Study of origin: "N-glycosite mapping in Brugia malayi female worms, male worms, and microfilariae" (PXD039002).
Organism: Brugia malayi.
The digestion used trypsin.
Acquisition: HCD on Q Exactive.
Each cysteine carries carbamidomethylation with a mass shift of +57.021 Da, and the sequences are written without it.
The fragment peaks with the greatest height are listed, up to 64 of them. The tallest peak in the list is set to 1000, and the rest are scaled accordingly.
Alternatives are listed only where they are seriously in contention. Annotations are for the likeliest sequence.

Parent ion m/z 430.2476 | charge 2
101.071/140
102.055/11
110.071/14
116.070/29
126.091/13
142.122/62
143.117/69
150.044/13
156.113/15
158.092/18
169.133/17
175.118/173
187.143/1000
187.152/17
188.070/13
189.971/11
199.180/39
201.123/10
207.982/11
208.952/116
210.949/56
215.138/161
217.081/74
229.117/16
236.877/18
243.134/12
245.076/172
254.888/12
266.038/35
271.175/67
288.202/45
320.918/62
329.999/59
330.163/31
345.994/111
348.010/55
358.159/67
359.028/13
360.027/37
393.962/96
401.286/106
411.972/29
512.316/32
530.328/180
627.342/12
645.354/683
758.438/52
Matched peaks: y1 (175.118) | y2 (288.202) | y3 (401.286) | y4 (530.328) | y5 (645.354) | y6 (758.438) | b2 (215.138) | b3 (330.163) | y1-NH3 (158.092) | y2-NH3 (271.175) | y4-H2O (512.316) | y5-H2O (627.342) | a2 (187.143) | internal-LD-CO (201.123) | internal-DE-CO (217.081) | internal-LD (229.117) | internal-EL (243.134) | internal-DE (245.076) | internal-LDE (358.159) | immonium E (102.055)
Candidate: TLDELIR
P(correct): 0.95
Runners-up: none close
PTMs: none | Theoretical neutral mass: 858.4811 Da | Mass error: -0.5 ppm | Share of listed intensity explained: 71%